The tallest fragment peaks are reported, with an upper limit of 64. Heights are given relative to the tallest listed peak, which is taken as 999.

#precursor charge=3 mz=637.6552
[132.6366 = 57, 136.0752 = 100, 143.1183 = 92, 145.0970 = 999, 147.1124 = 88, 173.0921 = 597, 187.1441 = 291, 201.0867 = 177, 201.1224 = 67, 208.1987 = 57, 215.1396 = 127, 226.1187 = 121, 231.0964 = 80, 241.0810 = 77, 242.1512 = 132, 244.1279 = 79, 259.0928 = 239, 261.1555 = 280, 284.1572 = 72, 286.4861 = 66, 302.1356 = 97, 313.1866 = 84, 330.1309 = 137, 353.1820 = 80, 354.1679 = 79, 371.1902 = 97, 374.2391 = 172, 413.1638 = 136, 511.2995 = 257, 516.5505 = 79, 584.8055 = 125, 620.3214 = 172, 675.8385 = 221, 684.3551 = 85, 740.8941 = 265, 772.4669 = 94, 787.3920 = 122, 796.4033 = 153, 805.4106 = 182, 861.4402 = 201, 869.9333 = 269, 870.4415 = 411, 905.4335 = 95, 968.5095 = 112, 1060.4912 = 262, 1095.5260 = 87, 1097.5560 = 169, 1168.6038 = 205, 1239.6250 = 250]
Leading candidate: TAEELQAAEDKVN(deam)HLNK
Est. probability: 95%
Mass error: +2.9 ppm; Intensity explained: 76%; Bond coverage: 12 of 16; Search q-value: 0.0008; Observed mass: 1909.944 Da
Fragment assignments:
[132.6366 = 57 n/a, 136.0752 = 100 n/a, 143.1183 = 92 n/a, 145.0970 = 999 a2, 147.1124 = 88 y1, 173.0921 = 597 b2, 187.1441 = 291 n/a, 201.0867 = 177 AE internal, 201.1224 = 67 n/a, 208.1987 = 57 n/a, 215.1396 = 127 n/a, 226.1187 = 121 n/a, 231.0964 = 80 EE-CO internal, 241.0810 = 77 EE-H2O internal, 242.1512 = 132 LQ internal, 244.1279 = 79 y2-NH3, 259.0928 = 239 EE internal, 261.1555 = 280 y2, 284.1572 = 72 n/a, 286.4861 = 66 n/a, 302.1356 = 97 b3, 313.1866 = 84 LQA internal, 330.1309 = 137 AEE internal, 353.1820 = 80 ELQ-H2O internal, 354.1679 = 79 n/a, 371.1902 = 97 ELQ internal, 374.2391 = 172 y3, 413.1638 = 136 b4-H2O, 511.2995 = 257 y4, 516.5505 = 79 n/a, 584.8055 = 125 y10^2, 620.3214 = 172 y11^2, 675.8385 = 221 y12-NH3^2, 684.3551 = 85 y12^2, 740.8941 = 265 y13^2, 772.4669 = 94 n/a, 787.3920 = 122 n/a, 796.4033 = 153 y14-H2O^2, 805.4106 = 182 y14^2, 861.4402 = 201 n/a, 869.9333 = 269 y15^2, 870.4415 = 411 y15^2 isotope, 905.4335 = 95 n/a, 968.5095 = 112 y8, 1060.4912 = 262 n/a, 1095.5260 = 87 n/a, 1097.5560 = 169 y9, 1168.6038 = 205 y10, 1239.6250 = 250 y11]

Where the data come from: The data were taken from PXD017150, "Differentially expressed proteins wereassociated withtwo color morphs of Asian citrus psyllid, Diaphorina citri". Material from Diaphorina citri was analysed. Peptides were generated by digestion with trypsin. Acquired on Q Exactive.